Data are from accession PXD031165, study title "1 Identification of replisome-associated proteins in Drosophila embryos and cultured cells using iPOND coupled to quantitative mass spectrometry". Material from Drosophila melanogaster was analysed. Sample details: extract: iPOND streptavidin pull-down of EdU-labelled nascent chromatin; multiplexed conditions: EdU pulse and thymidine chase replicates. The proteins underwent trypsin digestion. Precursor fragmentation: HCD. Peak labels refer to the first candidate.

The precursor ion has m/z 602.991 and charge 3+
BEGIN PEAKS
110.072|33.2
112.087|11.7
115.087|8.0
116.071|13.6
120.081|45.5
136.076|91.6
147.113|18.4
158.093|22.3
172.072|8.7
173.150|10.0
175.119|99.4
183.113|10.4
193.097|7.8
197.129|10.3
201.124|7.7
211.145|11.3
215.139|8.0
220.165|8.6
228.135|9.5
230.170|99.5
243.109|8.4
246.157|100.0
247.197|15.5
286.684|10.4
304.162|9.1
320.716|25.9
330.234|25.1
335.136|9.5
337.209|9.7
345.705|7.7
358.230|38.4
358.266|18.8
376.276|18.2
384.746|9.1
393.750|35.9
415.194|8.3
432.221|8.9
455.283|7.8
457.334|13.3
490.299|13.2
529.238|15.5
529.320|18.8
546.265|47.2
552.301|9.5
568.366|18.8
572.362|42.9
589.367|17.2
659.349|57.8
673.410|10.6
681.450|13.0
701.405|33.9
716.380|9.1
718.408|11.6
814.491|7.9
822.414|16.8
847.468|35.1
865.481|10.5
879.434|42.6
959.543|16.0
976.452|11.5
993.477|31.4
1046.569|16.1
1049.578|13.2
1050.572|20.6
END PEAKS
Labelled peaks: Imm-R-NH3 at 112.087, Imm-Y at 136.076, y1-NH3+ at 158.093, y1+ at 175.119, b2-H2O++ at 220.165, whole tag at 230.170, b3++ at 286.684, y2+ at 304.162, int. NGY at 335.136, y3-NH3+ at 415.194, y3+ at 432.221, b2+ at 457.334, y4-NH3+ at 529.238, y4+ at 546.265, b3+ at 572.362, y5+ at 659.349, a4+ at 673.410, b4+ at 701.405, b5+ at 814.491, y6+ at 822.414, y7+ at 879.434, y8-NH3+ at 976.452, y8+ at 993.477
Suggested sequence: K(+229.16)VDELNGYLNQER (tentative); alternatively (+229.16)-KVDELNGYLNQER (doubtful)
Too few site-determining ions to place the modification firmly.
Species: Drosophila melanogaster
Neutral mass: 1805.951 Da